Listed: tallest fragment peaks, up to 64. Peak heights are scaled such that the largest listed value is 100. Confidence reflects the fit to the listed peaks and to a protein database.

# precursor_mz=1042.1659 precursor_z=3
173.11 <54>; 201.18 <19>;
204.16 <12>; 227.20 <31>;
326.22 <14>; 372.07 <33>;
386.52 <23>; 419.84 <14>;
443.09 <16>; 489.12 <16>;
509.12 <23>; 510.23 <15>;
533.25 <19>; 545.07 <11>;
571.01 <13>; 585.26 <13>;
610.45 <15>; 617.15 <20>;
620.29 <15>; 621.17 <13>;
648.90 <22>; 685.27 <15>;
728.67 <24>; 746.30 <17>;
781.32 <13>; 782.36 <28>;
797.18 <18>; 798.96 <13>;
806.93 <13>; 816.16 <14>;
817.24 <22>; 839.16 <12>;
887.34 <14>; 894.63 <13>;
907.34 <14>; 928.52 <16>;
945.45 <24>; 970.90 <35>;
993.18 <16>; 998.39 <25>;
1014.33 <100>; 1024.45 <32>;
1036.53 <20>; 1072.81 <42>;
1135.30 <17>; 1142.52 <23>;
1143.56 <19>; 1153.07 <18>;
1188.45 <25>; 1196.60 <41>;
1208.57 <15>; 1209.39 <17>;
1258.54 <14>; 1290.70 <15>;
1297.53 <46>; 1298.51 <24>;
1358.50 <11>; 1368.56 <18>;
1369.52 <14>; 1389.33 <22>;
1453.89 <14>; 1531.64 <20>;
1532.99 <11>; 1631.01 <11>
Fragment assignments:
173.11	a2
201.18	b2
372.07	y3
509.12	y4
620.29	b6
782.36	y7
797.18	b16^2+
806.93	y15-H2O^2+
816.16	y15^2+
817.24	b8-NH3
945.45	b9-H2O
1196.60	y23^2+
1258.54	b25^2+
1297.53	y12
1298.51	y12 isotope
1368.56	y13
1369.52	y13 isotope
1389.33	y27^2+
1531.64	y14
Match: TVFGTNITETTGNGTVYASNANEATTHPQK
Confidence in the match: 0.90
PTMs: none | Monoisotopic mass: 3123.4745 Da | Share of listed intensity explained: 34% | Bond coverage: 12 of 29 | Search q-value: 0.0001 | Precursor neutral mass: 3123.476 Da

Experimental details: The specimen is from Xenopus laevis. Recorded for this sample: material: egg extract; extract: biotinylated H3.3 N-terminal tail peptide pull-down, streptavidin beads. Proteolysis was carried out with trypsin. Tandem mass spectra were obtained on Orbitrap Fusion by means of HCD fragmentation. Fragments were measured at unit resolution, so match them within 0.5 m/z.